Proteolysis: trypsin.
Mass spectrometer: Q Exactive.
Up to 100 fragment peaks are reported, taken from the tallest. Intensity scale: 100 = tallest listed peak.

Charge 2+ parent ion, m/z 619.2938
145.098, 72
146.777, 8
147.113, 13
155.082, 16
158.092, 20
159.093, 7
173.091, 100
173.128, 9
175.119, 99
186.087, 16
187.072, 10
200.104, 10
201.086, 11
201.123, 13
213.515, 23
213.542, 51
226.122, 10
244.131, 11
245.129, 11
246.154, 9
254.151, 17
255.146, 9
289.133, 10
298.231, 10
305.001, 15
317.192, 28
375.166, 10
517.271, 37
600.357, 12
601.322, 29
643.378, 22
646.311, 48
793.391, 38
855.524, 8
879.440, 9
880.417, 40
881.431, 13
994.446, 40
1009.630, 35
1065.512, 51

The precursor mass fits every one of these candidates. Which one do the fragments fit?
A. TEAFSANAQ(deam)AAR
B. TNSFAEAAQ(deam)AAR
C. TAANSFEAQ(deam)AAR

The peptide is TAANSFEAQ(deam)AAR (C). Matched b and y fragment ions: 4 for A, 4 for B and 11 for C.

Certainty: confident
What each peak is:
| m/z | ion |
|---|---|
| 175.12 | y1 |
| 246.15 | y2 |
| 317.19 | y3 |
| 517.27 | y5 |
| 646.31 | y6 |
| 793.39 | y7 |
| 880.42 | y8 |
| 994.45 | y9 |
| 1065.51 | y10 |
| 173.09 | b2 |
| 244.13 | b3 |
| 158.09 | y1-17 |
| 155.08 | b2-18 |
| 226.12 | b3-18 |
| 145.10 | a2 |
| 186.09 | internal AN |
| 201.09 | internal EA |